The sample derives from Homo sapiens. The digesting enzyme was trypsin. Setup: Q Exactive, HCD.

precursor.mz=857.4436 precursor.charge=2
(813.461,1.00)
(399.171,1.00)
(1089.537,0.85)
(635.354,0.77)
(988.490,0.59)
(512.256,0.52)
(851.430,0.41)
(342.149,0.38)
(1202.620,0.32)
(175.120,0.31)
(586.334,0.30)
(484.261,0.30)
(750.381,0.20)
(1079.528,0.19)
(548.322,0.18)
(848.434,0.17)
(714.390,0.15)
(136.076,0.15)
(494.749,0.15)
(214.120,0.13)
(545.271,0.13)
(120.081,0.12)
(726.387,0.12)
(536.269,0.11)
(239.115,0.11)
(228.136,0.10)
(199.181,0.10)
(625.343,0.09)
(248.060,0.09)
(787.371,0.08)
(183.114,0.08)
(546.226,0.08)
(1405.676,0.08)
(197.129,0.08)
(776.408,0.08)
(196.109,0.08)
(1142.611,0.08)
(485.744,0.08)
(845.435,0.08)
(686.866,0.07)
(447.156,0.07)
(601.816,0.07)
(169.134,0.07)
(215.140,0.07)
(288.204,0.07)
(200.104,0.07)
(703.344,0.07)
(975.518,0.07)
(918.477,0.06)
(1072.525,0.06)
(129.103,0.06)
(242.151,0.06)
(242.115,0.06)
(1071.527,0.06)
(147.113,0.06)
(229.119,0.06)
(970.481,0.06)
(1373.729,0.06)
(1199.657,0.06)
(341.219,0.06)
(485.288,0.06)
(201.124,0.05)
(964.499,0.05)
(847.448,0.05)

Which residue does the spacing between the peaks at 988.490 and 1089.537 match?
A difference of 101.047 is observed; it matches threonine (T), residue mass 101.048.

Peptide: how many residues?
Length: 15 residues.

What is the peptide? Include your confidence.
(pyro)-QVMGLITHTDSPYIR
Chance of being right: 99%

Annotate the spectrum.
399.171: b4+, 1089.537: y9+, 635.354: y5+, 988.490: y8+, 512.256: b5+, 851.430: y7+, 342.149: b3+, 1202.620: y10+, 175.120: y1+, 484.261: a5+, 750.381: y6+, 1079.528: b10+, 548.322: y4+, 848.434: p-H2O++, 136.076: Y immonium, 494.749: y8++, 545.271: y9++, 726.387: b7+, 536.269: y9-H2O++, 239.115: internal-TH, 625.343: b6+, 183.114: a2+, 197.129: internal-IT-H2O, 485.744: y8-H2O++, 845.435: b8-H2O+, 686.866: y12++, 601.816: y10++, 215.140: internal-IT, 288.204: y2+, 1072.525: y9-H2O+ 13C, 1071.527: y9-H2O+, 970.481: y8-H2O+, 964.499: b9+